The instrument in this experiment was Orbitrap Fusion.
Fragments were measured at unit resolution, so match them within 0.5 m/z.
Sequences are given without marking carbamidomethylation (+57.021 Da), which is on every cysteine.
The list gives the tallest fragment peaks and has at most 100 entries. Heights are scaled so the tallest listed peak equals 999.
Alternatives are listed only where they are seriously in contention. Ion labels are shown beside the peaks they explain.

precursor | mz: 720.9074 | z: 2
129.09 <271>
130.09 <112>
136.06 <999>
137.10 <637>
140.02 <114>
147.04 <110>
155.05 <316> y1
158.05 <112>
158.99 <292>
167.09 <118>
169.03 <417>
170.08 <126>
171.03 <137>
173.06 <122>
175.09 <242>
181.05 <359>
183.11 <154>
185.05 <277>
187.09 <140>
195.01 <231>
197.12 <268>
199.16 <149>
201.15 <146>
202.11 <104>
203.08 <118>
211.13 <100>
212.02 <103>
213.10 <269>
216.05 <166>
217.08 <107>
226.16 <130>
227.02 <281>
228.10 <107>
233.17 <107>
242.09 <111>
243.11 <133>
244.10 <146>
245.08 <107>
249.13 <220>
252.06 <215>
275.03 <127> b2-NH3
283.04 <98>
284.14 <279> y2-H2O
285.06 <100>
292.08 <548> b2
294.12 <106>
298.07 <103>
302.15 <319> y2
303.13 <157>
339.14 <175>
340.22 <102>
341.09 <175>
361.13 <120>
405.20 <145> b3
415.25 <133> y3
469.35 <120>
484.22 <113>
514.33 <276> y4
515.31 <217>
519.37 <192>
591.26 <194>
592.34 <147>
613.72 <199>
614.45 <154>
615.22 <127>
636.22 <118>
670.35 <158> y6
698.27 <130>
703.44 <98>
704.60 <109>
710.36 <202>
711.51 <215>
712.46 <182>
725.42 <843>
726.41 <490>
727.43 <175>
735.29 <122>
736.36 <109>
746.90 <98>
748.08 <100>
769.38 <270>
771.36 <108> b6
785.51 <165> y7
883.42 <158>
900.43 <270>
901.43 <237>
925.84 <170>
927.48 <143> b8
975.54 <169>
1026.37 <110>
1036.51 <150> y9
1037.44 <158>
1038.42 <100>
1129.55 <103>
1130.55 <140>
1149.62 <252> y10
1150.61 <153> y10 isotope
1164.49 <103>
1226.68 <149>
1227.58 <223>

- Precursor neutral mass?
  1439.800 Da, the result of (m/z minus 1.00728) times 2.

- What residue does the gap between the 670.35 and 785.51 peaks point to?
  Delta = 115.16; match: aspartate (D) (residue mass 115.03).

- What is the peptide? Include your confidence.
  YQLDK[+8.0142]DGVVLFK[+8.0142] (confidence 99%)

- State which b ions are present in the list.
  b2, b3, b6 and b8.